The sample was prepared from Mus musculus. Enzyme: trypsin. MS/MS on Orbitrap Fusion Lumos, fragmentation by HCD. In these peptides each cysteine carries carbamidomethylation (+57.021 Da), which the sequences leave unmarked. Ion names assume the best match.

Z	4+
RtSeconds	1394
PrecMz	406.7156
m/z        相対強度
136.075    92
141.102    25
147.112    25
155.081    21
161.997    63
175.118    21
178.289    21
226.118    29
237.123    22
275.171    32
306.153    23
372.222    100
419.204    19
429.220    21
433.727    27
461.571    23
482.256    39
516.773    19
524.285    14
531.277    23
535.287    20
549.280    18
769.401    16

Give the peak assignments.
147.112: y1 +K
275.171: y3 +GA
372.222: y4 +P
535.287: y5 +Y
769.401: y7 +PH
433.727: y8²⁺ +P
482.256: y9²⁺ +P
524.285: b4
155.081: internal PG
226.118: internal PGA
419.204: internal PPSH
136.075: imm(Y)

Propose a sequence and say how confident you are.
K[+114.0429]PPSHPPPHYPGAK
Match confidence: confident